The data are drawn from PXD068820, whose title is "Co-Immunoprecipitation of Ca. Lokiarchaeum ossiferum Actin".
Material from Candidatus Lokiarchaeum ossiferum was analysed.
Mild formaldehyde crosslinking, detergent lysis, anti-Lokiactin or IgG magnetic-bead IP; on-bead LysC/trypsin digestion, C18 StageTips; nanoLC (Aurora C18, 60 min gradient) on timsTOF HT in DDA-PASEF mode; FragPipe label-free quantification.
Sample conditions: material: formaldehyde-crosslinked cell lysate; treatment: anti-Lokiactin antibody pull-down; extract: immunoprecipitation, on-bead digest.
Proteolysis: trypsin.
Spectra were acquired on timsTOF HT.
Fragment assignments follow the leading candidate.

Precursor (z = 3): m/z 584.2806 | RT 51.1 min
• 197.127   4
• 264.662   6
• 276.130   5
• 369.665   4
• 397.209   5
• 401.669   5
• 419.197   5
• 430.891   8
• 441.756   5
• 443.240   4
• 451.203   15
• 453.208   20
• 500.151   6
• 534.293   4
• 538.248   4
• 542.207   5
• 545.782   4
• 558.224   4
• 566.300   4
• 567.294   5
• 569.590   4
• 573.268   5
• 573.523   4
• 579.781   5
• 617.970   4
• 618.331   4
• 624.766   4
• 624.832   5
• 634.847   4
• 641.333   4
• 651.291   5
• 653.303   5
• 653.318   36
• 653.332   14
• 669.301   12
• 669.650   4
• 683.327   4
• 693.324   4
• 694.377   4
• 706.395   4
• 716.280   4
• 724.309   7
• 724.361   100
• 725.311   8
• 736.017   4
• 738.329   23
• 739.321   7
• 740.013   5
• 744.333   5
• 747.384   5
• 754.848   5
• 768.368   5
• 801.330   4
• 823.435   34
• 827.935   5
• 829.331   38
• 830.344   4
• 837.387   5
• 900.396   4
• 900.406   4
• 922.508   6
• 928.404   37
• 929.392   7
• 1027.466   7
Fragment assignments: 453.208: y_3 +YDR | 566.300: y_4 +I | 653.332: y_5 +S | 724.361: y_6 +A | 823.435: y_7 +V | 922.508: y_8 +V | 669.301: b_6 | 829.331: b_7 +C[+57.0215] | 928.404: b_8 +V | 1027.466: b_9 +V | 624.832: y_11-H2O^2+ | 651.291: b_6-H2O | 900.406: a_8
Hits:
- TMHDALC[+57.0215]VVASIYDR | 99%
Elemental formula: C74H119N21O24S2 | Theoretical neutral mass: 1749.8178 Da | Precursor error: +1.2 ppm | Backbone bonds with an ion: 7 of 14 | Protein's organism: Candidatus Lokiarchaeum | Neutral mass: 1749.820 Da | Stretches of unproven order: T1-L6, Y13-R15